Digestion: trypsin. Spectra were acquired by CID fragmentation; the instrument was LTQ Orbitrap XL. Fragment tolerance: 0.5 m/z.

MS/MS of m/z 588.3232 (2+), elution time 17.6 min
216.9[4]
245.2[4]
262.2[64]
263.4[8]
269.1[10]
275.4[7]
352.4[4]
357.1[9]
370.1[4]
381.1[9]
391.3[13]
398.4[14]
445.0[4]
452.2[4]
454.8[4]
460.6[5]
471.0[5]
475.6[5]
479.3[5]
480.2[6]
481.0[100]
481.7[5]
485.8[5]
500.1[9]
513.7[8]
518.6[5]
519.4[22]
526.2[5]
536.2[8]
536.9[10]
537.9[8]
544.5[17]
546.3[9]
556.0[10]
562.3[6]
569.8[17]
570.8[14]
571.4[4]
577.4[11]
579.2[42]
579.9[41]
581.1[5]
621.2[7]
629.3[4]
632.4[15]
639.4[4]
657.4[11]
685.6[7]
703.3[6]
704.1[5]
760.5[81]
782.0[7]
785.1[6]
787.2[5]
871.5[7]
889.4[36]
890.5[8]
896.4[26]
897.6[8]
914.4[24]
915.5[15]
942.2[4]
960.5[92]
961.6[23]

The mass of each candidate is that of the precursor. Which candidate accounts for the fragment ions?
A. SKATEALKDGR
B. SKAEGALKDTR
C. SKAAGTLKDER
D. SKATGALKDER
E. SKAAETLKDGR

B, that is, SKAEGALKDTR.

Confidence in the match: secure, 99%
Peak labels:
y3 391.3
y4 519.4
y5 632.4
y6++ 352.4
y7 760.5
y7++ 381.1
y8 889.4
y9 960.5
y9++ 481.0
b7 657.4
y8-H2O 871.5
b3-H2O 269.1
b7-H2O 639.4
precursor-H2O++ 579.2
y8 iso1 890.5
y9 iso1 961.6